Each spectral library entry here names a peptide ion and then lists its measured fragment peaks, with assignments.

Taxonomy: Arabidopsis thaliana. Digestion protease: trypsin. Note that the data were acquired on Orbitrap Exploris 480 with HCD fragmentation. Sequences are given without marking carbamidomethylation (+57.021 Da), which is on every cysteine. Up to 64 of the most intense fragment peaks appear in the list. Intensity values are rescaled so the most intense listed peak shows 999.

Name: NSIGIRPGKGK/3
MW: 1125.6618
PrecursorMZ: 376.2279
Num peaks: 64
120.079 86
129.065 65
129.100 462 y1-H2O
130.084 112 y1-NH3
136.074 38
138.090 49
143.116 63
147.111 103 y1
156.074 49
157.059 113
159.090 48
167.042 49
170.058 49
173.126 202
174.085 173 a2
175.116 90
183.111 96
184.070 48 b2-H2O
185.053 54 b2-NH3
186.121 88 y2-H2O
202.079 100 b2
204.132 186 y2
211.105 68
222.157 46
244.209 150
250.151 47
251.097 40
253.114 172
262.147 37
267.176 61
268.125 38
270.141 41
296.894 45
297.151 43 b3-H2O
321.699 69 y6++
327.209 92 int. GIR
354.869 38
357.873 43
358.061 115
359.161 47
367.240 41 int. IRP
368.242 51
371.234 41 y4-H2O
378.243 82 y7++
397.746 209
406.752 999 y8++
454.286 59
454.786 68 y9-NH3++
463.296 175 y9++
468.286 59
484.318 214
486.294 132 y5
498.301 41 y10-NH3++
506.810 102 y10++
511.799 77
565.229 61
609.375 131
622.393 45
666.395 75
684.409 145
722.450 41
812.492 188 y8
813.508 88
822.489 48
Chance of being right: 99%

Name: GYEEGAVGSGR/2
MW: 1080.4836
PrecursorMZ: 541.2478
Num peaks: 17
129.101 496
136.074 396 immonium Y
151.479 155
172.547 199
175.117 350 y1
193.095 999 a2
212.138 208
221.089 419 b2
304.870 205
376.188 415 y4
475.259 263 y5
496.131 534
532.764 304
603.309 689 y7
732.356 396 y8
796.340 326
861.403 378 y9
Chance of being right: 99%

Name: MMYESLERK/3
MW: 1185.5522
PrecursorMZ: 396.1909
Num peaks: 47
120.079 115
122.264 10
129.100 74 y1-H2O
130.085 15 y1-NH3
146.058 14
147.111 39 y1
160.111 16
175.116 136
176.105 15
177.100 42
183.147 14
203.115 30
211.140 12
211.714 11
215.136 21
221.125 990
228.660 25
230.055 19
233.162 40
240.131 25
244.161 16
246.177 21
249.119 227
258.050 26
261.156 14
273.169 90 y4++
286.183 13 y2-NH3
303.209 232 y2
334.907 21
346.703 218
351.690 14
362.203 20
370.701 12
377.861 32
388.222 65
397.899 19
414.237 23 y3-H2O
414.918 19
415.221 12 y3-NH3
432.181 22
432.250 247 y3
432.319 21
456.309 19
527.322 22 y4-H2O
528.307 49 y4-NH3
545.332 999 y4
692.397 152
Chance of being right: 98%

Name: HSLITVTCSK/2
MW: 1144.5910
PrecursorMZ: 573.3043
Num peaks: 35
129.101 650 y1-H2O
130.085 175 y1-NH3
147.111 252 y1
179.092 167
180.073 113
187.068 116
197.101 291 a2
201.120 129 int. SL
216.132 169 y2-H2O
225.095 999 b2
234.141 387 y2
259.093 117
264.817 103
279.036 221
290.157 248
320.167 185 b3-H2O
338.177 365 b3
386.365 103
394.169 394 y3
416.581 133
451.258 189 b4
495.215 640 y4
534.292 192 b5-H2O
564.288 557 precursor-H2O++
633.362 157 b6-H2O
695.325 702 y6
734.419 147
808.418 331 y7
809.411 134
921.495 596 y8
922.513 245
980.470 133
1008.523 705 y9
1018.505 205
1032.421 149
Chance of being right: 99%

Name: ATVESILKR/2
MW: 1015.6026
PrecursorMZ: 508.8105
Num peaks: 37
129.053 165
129.100 649
131.069 578
136.074 148
145.095 221 a2
147.111 219
149.079 405
167.090 158
173.090 322 b2
173.126 337 int. TV-CO
175.117 375 y1
185.162 294
187.093 149
199.178 423
201.121 266 int. TV
205.104 232
213.156 200
221.030 93
223.114 170
228.481 139
229.115 109 int. VE
241.123 106
244.162 241 a3
254.146 294 b3-H2O
297.150 130
303.210 143 y2
396.213 119
416.291 173 y3
421.988 155
422.762 225 y7++
604.336 123
616.407 633 y5
690.320 172
745.445 999 y6
789.400 420
804.433 125
844.515 526 y7
Chance of being right: 99%